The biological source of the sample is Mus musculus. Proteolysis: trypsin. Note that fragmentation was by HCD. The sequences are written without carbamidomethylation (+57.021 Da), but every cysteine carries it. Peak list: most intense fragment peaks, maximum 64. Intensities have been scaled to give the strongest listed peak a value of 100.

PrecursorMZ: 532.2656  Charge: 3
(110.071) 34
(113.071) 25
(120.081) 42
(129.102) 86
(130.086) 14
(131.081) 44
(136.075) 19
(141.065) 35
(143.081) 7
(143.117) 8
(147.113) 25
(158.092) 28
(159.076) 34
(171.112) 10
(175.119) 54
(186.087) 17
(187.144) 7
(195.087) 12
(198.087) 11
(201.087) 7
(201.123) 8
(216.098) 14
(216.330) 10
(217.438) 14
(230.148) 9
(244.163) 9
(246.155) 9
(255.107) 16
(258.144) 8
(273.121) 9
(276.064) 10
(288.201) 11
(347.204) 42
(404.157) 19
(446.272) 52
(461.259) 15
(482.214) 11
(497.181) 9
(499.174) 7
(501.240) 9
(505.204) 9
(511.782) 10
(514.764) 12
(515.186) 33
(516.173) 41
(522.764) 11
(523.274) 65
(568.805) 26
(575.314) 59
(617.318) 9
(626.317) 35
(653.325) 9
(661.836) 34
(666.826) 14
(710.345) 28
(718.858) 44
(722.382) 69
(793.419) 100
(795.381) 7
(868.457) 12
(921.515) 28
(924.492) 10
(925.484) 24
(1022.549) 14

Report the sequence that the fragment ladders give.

Converting the precursor at m/z 532.2656 (3+) to neutral mass gives 1593.775 Da.

The y ladder begins at 19.018 (water plus a proton) and is read from the C-terminus:
y1 175.119: +156.101 = R
y2 246.155: +71.036 = A
y3 347.204: +101.049 = T
y4 446.272: +99.068 = V
y5 575.314: +129.042 = E
y6 722.382: +147.068 = F
y7 793.419: +71.037 = A
y8 921.515: +128.096 = K
From the last y ion to the intact peptide (MH+): 673.27 = an unread stretch

b ladder, read from the N-terminal end, beginning with a proton (1.007):
b2 159.076: +158.069 = perhaps A + S, or G + T (order unknown)
b3 273.121: +114.045 = N

From b 273.121, y 921.515 and the neutral mass: 401.15 = an unread stretch

Together the steps give [158.069]N[401.15]KAFEVTAR, with each open stretch written as its mass.

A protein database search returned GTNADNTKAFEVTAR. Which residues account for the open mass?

- GT: calculated 158.069, observed 158.069
- ADNT: calculated 401.155, observed 401.15
The whole peptide comes to 1593.775 Da, against 1593.775 measured.

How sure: 99%
Fragment ions:
ion	m/z
imm. F	120.081
a2	131.081
b2-H2O	141.065
y1-NH3	158.092
b2	159.076
y1	175.119
internal NA	186.087
internal TN-H2O	198.087
internal VT	201.123
internal TN	216.098
internal TK	230.148
y2	246.155
b3-H2O	255.107
b3	273.121
y3	347.204
y4	446.272
y8++	461.259
y9++	511.782
y10++	568.805
y5	575.314
y11-H2O++	617.318
y11++	626.317
y12-NH3++	653.325
y12++	661.836
y13-NH3++	710.345
y13++	718.858
y6	722.382
y7	793.419
y8	921.515